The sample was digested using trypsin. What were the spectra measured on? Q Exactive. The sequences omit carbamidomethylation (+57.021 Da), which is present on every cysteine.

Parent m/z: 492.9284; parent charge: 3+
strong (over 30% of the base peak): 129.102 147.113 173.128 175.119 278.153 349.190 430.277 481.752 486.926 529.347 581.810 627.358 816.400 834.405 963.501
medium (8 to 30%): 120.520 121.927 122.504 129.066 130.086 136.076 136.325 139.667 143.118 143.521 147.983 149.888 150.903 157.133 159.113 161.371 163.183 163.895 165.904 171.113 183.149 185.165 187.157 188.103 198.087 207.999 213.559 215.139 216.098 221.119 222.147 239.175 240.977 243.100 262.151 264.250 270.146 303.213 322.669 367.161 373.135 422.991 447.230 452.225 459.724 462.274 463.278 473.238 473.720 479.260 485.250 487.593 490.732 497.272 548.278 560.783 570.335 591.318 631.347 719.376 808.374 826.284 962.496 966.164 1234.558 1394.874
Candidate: QSVSIKDQEIAMK
ID confidence: very strong
Alternative assignments: none
Modifications: none; Precursor mass error: -1.4 ppm; Intensity explained: 45%; Bond coverage: 10 of 12; Observed mass: 1475.763 Da; Residues the ladder does not order: Q1-S2, S4-I5
Marked peaks:
129.102,y1-H2O
581.810,y10 2+
481.752,y8 2+
834.405,y7
147.113,y1
349.190,y3
486.926,parent-H2O 3+
278.153,y2
816.400,y7-H2O
963.501,y8 iso1
130.086,y1-NH3
591.318,y5
962.496,y8
631.347,y11 2+
719.376,y6
497.272,b5-H2O
198.087,b2-H2O
462.274,y4
216.098,b2
473.238,y8-NH3 2+
373.135,int(DQE)
188.103,a2